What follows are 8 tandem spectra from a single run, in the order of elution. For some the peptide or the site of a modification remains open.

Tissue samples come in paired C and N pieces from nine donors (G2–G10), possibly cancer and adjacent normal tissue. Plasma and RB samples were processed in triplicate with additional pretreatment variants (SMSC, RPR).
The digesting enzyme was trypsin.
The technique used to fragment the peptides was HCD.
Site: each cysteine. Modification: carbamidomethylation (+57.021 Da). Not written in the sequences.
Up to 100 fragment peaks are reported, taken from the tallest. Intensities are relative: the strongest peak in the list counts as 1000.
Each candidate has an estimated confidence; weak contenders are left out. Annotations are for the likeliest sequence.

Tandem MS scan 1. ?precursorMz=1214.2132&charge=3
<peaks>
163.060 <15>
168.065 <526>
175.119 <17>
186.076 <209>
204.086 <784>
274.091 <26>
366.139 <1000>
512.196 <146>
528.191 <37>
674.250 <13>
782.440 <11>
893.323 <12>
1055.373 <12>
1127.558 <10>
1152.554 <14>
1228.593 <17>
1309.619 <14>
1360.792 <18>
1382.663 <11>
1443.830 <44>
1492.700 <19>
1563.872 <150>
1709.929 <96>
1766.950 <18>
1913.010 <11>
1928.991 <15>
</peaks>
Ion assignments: no assignments
First choice: no peptide assigned

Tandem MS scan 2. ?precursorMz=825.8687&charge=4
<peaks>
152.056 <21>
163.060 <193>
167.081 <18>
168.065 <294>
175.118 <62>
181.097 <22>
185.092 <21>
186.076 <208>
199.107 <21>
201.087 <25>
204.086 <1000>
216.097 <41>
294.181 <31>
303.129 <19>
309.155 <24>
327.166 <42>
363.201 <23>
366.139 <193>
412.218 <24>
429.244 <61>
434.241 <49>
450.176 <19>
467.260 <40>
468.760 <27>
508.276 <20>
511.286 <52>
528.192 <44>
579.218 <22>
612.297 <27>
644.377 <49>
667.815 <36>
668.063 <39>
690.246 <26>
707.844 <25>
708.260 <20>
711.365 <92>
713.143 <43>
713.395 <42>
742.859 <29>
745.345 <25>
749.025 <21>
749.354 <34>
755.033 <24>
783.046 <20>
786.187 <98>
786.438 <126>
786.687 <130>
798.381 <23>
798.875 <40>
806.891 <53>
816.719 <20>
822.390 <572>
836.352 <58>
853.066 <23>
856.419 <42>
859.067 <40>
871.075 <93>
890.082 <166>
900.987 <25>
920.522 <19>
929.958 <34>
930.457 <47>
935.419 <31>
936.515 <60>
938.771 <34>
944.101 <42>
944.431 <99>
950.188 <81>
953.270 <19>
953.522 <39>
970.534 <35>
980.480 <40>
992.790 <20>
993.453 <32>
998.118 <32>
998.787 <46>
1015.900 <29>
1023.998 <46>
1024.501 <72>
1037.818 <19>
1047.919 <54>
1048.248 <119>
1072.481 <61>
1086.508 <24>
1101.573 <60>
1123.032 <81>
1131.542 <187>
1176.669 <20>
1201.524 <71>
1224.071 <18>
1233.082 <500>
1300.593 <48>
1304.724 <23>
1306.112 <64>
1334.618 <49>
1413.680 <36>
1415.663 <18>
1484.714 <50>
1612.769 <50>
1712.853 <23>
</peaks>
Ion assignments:
| m/z | ion |
|---|---|
| 204.09 | HexNAc |
| 822.39 | Y1^3 |
| 1233.08 | Y1^2 |
| 168.07 | HexNAc-2H2O |
| 186.08 | HexNAc-H2O |
| 366.14 | HexHexNAc |
| 1131.54 | Y0^2 |
| 890.08 | Y2^3 |
| 944.43 | Y3^3 M+1 |
| 871.08 | Y1+Fuc^3 |
| 1024.50 | y17^2 M+1 |
| 1201.52 | y9 |
| 1306.11 | Y1+Fuc^2 |
| 175.12 | y1 |
| 1072.48 | y8 |
| 836.35 | y6 |
| 806.89 | y13^2 |
| 1612.77 | y13 |
| 1484.71 | y12 |
| 1334.62 | Y2^2 |
| 1300.59 | y10 |
| 930.46 | y15^2 M+1 |
| 1024.00 | y17^2 |
| 528.19 | Hex2HexNAc |
| 944.10 | Y3^3 |
| 856.42 | y14^2 |
| 216.10 | b2 |
| 980.48 | y16^2 |
| 798.88 | y13-NH3^2 M+1 |
| 668.06 | Y2^4 M+1 |
| 667.82 | Y2^4 |
| 1413.68 | y11 |
| 938.77 | Y2+Fuc^3 |
| 929.96 | y15^2 |
| 998.12 | Y4^3 |
| 935.42 | y7 |
| 742.86 | y12^2 |
| 690.25 | y5-H2O |
| 798.38 | y13-NH3^2 |
| 579.22 | y4 |
| 708.26 | y5 |
| 450.18 | y3 |
| 303.13 | b3 |
First choice: TN[+1038.3751]STFVQALVEHVKEECDR, 0.90
Elemental formula: C135H218N30O63S; Theoretical neutral mass: 3299.4498 Da; Bond coverage: 16 of 18

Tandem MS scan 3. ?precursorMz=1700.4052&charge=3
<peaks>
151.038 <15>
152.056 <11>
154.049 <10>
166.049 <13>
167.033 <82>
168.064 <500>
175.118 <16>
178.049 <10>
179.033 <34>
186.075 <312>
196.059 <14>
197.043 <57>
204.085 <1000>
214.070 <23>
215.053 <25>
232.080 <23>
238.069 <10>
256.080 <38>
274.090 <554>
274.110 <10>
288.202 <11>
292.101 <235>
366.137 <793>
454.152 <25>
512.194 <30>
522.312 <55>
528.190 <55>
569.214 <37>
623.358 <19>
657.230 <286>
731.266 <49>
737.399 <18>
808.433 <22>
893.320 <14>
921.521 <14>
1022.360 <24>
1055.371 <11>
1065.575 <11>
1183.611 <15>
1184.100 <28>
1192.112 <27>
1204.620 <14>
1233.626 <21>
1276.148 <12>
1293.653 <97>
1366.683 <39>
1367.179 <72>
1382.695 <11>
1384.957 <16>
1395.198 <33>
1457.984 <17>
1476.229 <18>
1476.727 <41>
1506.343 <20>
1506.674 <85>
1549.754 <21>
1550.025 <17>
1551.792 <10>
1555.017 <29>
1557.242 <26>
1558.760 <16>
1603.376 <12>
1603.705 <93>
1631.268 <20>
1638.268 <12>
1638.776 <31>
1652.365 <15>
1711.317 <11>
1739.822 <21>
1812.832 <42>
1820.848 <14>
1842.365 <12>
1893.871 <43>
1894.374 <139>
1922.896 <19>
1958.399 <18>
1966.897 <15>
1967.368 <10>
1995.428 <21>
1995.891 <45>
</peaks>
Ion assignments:
| m/z | ion |
|---|---|
| 204.09 | HexNAc |
| 366.14 | HexHexNAc |
| 274.09 | NeuAc-H2O |
| 168.06 | HexNAc-2H2O |
| 186.08 | HexNAc-H2O |
| 657.23 | HexHexNAcNeuAc |
| 292.10 | NeuAc |
| 1293.65 | Y1^2 |
| 1367.18 | Y1+Fuc^2 M+1 |
| 522.31 | y4 |
| 528.19 | Hex2HexNAc |
| 1476.73 | Y3^2 M+1 |
| 1366.68 | Y1+Fuc^2 |
| 1395.20 | Y2^2 |
| 1638.78 | Y5^2 M+1 |
| 512.19 | HexHexNAcFuc |
| 1192.11 | Y0^2 |
| 1557.24 | Y4^2 |
| 808.43 | y7 |
| 623.36 | y5 |
| 737.40 | y6 |
| 1476.23 | Y3^2 |
| 1558.76 | b16-NH3 |
| 175.12 | y1 |
| 1204.62 | b12 |
| 921.52 | y8 |
| 1638.27 | Y5^2 |
| 1065.58 | y10 |
| 288.20 | y2 |
| 1551.79 | y15 |
First choice: LGLSFNSISAVDN[+2715.9626]GSLANTPHLR, 0.90
Elemental formula: C207H336N38O109; Theoretical neutral mass: 5098.1917 Da; Bond coverage: 10 of 22

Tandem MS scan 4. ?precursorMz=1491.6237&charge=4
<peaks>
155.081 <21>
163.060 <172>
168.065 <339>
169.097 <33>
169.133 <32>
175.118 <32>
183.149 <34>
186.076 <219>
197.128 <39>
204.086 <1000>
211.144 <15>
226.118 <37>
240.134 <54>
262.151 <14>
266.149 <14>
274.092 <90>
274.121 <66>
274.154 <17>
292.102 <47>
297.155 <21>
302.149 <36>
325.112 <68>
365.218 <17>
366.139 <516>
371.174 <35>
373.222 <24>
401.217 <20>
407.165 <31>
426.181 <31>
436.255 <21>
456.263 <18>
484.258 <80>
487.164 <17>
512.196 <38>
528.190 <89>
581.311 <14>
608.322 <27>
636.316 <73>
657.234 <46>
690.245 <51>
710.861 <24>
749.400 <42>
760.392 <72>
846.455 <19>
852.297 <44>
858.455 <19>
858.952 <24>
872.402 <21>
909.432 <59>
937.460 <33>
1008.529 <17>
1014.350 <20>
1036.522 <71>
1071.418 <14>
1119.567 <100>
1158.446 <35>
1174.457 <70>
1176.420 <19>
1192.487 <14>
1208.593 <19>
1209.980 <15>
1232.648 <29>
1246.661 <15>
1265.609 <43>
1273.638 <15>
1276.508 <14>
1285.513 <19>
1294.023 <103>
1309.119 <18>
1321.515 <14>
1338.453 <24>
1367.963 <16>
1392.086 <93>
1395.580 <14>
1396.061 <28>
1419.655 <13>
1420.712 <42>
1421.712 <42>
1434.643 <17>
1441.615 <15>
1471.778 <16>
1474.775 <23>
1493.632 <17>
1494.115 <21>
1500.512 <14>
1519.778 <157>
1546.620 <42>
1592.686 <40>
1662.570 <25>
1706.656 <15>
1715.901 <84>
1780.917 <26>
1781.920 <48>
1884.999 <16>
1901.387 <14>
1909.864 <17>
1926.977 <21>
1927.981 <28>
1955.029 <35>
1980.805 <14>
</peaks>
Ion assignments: no assignments
First choice: not identified

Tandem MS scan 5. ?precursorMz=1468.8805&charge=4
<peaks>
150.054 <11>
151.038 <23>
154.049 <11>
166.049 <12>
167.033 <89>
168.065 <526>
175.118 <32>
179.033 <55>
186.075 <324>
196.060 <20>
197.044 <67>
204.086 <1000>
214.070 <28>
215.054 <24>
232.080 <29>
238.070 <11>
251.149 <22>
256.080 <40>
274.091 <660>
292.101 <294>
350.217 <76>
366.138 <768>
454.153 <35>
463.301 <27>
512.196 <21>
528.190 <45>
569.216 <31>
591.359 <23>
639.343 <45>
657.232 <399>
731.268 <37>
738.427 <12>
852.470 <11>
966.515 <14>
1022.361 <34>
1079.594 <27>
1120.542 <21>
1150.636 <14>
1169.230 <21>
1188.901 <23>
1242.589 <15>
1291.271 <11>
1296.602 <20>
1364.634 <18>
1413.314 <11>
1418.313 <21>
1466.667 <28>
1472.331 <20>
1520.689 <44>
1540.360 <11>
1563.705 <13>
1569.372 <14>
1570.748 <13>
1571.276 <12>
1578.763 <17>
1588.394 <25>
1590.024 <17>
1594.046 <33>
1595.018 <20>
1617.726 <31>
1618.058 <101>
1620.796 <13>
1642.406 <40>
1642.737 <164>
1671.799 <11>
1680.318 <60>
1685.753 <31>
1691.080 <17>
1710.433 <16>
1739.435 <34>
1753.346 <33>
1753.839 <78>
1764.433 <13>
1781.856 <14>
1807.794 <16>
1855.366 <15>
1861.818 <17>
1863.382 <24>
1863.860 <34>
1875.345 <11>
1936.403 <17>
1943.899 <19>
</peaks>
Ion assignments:
| m/z | ion |
|---|---|
| 204.09 | HexNAc |
| 366.14 | HexHexNAc |
| 274.09 | NeuAc-H2O |
| 168.07 | HexNAc-2H2O |
| 657.23 | HexHexNAcNeuAc |
| 186.08 | HexNAc-H2O |
| 292.10 | NeuAc |
| 1753.84 | Y1+Fuc^2 M+1 |
| 350.22 | b3 |
| 1680.32 | Y1^2 |
| 639.34 | y5 |
| 528.19 | Hex2HexNAc |
| 1753.35 | Y1+Fuc^2 |
| 175.12 | y1 |
| 463.30 | b4 |
| 1079.59 | b9 |
| 591.36 | b5 |
| 251.15 | internal IH |
| 1120.54 | Y1^3 |
| 1169.23 | Y1+Fuc^3 |
| 512.20 | HexHexNAcFuc |
| 1943.90 | Y4^2 |
| 1578.76 | Y0^2 |
| 1781.86 | Y2^2 |
| 966.52 | b8 |
| 1150.64 | b10 |
| 738.43 | b6 |
| 852.47 | b7 |
First choice: VIHLQFNNIASITDDTFCKAN[+2715.9626]DTSYIR, 0.90
Elemental formula: C242H383N45O120S; Theoretical neutral mass: 5871.4972 Da; Bond coverage: 10 of 26

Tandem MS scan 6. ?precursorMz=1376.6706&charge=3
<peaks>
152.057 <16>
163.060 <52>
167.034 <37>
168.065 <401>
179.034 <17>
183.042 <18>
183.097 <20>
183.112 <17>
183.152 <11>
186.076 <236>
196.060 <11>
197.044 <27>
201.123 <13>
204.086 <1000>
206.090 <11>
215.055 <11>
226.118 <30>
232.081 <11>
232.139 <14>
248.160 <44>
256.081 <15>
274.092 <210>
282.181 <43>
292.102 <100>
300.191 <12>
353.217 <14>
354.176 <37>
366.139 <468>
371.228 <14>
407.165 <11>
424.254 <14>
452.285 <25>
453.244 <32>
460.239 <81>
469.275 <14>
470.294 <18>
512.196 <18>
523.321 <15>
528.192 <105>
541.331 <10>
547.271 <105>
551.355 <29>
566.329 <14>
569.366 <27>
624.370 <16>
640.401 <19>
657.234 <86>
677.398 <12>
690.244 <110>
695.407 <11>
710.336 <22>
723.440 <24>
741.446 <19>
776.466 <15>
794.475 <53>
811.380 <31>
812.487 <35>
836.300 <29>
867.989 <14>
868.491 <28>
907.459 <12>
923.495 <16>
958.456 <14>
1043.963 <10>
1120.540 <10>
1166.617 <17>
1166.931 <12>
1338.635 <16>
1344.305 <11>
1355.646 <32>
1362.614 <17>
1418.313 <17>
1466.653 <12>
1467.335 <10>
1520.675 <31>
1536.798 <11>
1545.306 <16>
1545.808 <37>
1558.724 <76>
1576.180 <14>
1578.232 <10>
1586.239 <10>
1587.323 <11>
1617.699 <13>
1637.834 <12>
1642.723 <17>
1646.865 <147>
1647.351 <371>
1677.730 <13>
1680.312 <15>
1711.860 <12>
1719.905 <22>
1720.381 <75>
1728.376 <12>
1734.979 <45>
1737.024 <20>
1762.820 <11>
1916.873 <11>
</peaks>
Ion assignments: no assignments
First choice: unassigned

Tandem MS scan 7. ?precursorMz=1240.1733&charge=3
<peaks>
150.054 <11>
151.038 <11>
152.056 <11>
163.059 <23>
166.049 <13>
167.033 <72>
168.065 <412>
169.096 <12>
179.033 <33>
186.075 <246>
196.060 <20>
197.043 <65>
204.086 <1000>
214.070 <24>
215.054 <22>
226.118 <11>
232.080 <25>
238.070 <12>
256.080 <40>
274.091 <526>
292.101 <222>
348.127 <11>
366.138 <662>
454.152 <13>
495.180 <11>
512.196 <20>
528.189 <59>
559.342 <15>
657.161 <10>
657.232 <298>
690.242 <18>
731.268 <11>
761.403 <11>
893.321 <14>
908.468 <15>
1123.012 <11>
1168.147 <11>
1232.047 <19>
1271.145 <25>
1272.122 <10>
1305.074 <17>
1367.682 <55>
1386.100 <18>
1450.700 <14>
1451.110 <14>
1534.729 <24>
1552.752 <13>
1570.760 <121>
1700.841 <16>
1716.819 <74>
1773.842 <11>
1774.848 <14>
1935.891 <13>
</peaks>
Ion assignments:
| m/z | ion |
|---|---|
| 204.09 | HexNAc |
| 366.14 | HexHexNAc |
| 274.09 | NeuAc-H2O |
| 168.07 | HexNAc-2H2O |
| 657.23 | HexHexNAcNeuAc |
| 186.08 | HexNAc-H2O |
| 292.10 | NeuAc |
| 1570.76 | Y1 |
| 1716.82 | Y1+Fuc |
| 528.19 | Hex2HexNAc |
| 1367.68 | Y0 |
| 512.20 | HexHexNAcFuc |
| 908.47 | y8 |
| 559.34 | y5 |
| 1774.85 | Y2 M+1 |
| 1935.89 | Y3 |
| 1773.84 | Y2 |
| 761.40 | y7 |
First choice: N[+2350.8304]MTLFSDLVAEK, 0.90
Elemental formula: C150H244N20O85S; Theoretical neutral mass: 3717.5106 Da; Bond coverage: 3 of 11

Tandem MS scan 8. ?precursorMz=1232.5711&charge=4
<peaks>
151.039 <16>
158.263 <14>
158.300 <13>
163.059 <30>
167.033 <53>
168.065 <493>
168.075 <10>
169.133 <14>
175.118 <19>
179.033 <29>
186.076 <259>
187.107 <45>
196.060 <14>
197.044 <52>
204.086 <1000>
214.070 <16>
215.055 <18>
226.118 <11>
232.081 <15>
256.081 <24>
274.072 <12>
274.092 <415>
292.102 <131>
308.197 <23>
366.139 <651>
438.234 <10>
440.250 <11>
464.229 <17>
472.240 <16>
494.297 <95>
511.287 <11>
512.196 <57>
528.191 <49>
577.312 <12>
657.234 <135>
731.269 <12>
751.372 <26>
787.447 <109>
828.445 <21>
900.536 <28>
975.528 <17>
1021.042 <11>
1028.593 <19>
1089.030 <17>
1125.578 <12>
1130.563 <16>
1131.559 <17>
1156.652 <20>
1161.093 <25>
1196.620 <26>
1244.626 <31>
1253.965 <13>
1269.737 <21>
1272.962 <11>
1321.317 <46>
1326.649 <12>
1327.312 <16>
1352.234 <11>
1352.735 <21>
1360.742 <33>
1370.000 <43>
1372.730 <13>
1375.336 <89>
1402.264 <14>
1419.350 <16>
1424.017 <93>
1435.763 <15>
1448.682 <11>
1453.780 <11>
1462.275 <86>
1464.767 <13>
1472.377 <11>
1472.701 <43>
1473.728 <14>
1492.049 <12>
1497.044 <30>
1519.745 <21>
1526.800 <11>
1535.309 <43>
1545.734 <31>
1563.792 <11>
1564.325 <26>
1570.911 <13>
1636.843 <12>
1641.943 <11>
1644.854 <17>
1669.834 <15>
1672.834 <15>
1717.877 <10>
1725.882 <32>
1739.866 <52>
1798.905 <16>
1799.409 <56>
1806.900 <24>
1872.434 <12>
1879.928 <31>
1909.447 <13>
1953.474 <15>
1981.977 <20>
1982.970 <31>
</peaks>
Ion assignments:
| m/z | ion |
|---|---|
| 204.09 | HexNAc |
| 366.14 | HexHexNAc |
| 168.07 | HexNAc-2H2O |
| 274.09 | NeuAc-H2O |
| 186.08 | HexNAc-H2O |
| 657.23 | HexHexNAcNeuAc |
| 292.10 | NeuAc |
| 787.45 | y7 |
| 1462.28 | Y1^2 |
| 512.20 | HexHexNAcFuc |
| 528.19 | Hex2HexNAc |
| 1535.31 | Y1+Fuc^2 |
| 1360.74 | Y0^2 |
| 1725.88 | Y4^2 |
| 900.54 | y8 |
| 1806.90 | Y5^2 |
| 828.45 | b7 |
| 1269.74 | y11 |
| 1156.65 | y10 |
| 175.12 | y1 |
| 1028.59 | y9 |
| 464.23 | y4 |
| 1644.85 | Y3^2 |
| 472.24 | b4 |
| 1570.91 | y14 |
| 1636.84 | Y2+Fuc^2 |
| 577.31 | y5 |
| 1641.94 | y15 |
First choice: LTQELKDHNATSILQQLPLLSAMR, glycosylated (about 2206 Da of glycan, composition uncertain), taking the precursor as the M+1 isotope peak, 0.90